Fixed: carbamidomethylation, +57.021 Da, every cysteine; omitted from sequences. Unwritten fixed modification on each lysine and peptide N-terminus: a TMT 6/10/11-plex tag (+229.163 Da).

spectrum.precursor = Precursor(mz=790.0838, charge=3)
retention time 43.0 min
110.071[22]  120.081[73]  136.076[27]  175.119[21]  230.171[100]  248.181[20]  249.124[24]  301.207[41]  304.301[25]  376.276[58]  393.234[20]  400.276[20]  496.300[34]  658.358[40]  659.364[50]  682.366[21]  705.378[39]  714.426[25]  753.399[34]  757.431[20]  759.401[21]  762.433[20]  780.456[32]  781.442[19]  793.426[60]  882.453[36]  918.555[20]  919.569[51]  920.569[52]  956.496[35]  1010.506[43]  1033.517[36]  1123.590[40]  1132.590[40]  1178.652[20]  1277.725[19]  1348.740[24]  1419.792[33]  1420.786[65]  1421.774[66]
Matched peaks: y1 +R 175.119 | y4 +IHA 496.300 | y6 +AD 682.366 | y7 +A 753.399 | y8 +E 882.453 | y9 +Q 1010.506 | y10 +L 1123.590 | b4 705.378 | b8 1033.517 | b9 +V 1132.590 | y12-H2O++ 659.364 | Imm-H 110.071 | whole tag 230.171
Candidate peptides:
#1 TM(ox)VQSPSGVILQEAADIHAR, highly likely, 90%
Modified residues: oxidation on M2
Matched intensity: 36%
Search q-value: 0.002
Source protein: Desmoplakin (Dsp, F1LMV6)
Position in protein: 990-1009
Observed mass: 2367.230 Da
Order not shown by the fragments: T1-Q4, S5-G8, A15-D16, I17-A19

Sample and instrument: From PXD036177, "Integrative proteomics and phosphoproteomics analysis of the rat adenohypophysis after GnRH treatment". Species sampled: Rattus norvegicus. Proteins were proteolysed with trypsin. Instrument used: Q Exactive HF. Fragmentation used: HCD.